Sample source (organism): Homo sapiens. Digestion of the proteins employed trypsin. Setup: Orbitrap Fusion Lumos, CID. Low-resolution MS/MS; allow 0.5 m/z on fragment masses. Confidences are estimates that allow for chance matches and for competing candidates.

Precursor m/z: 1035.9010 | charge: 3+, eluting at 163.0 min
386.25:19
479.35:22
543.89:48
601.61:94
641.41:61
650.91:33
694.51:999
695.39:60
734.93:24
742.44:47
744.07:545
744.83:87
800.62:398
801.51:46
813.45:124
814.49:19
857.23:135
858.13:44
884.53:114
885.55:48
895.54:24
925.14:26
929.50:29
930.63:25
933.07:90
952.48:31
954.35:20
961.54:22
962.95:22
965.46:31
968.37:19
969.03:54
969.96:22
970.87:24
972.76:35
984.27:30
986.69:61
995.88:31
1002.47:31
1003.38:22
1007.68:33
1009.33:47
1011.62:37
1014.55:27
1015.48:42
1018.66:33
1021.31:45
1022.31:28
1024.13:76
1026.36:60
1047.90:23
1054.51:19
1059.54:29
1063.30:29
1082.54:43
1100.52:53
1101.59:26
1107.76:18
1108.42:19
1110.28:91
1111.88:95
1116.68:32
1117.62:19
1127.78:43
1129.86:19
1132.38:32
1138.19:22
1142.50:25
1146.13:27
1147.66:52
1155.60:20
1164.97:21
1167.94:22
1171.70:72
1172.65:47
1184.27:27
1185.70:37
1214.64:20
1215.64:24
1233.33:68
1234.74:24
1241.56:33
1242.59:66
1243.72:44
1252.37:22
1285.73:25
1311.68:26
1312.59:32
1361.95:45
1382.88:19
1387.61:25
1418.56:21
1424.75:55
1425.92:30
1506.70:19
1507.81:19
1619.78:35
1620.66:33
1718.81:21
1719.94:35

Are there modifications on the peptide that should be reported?
Yes; a TMT 6/10/11-plex tag on the N-terminus, trioxidation on C12 and a TMT 6/10/11-plex tag on K22.

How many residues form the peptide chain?
It has 25 residues.

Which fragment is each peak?
386.25 is y(3) +NPR; 601.61 is y(8)++; 694.51 is y(10)++ +SV; 744.07 is y(11)++ +V; 800.62 is y(12)++ +I; 857.23 is y(13)++ +L; 1111.88 is y(18)++; 641.41 is b(4); 742.44 is b(5) +T; 813.45 is b(6) +A; 884.53 is b(7) +A; 1100.52 is b(9) +SE; 1171.70 is b(10) +A; 1242.59 is b(11) +A; 1506.70 is b(13) +C[Trioxidation]L; 1619.78 is b(14) +I; 1718.81 is b(15) +V; 1082.54 is b(9)-H2O; 814.49 is b(6) M+1; 885.55 is b(7) M+1; 1101.59 is b(9) M+1; 1172.65 is b(10) M+1; 1243.72 is b(11) M+1; 1507.81 is b(13) M+1; 1620.66 is b(14) M+1

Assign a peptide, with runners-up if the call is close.
[TMT6plex]-INALTAASEAAC[Trioxidation]LIVSVDETIK[TMT6plex]NPR (0.90)

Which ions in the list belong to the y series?
y3, y8, y10, y11, y12, y13 and y18.

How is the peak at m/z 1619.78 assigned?
m/z 1619.78 is labelled b(14), which refers to the first 14 residues (INALTAASEAACLI), charge 1+.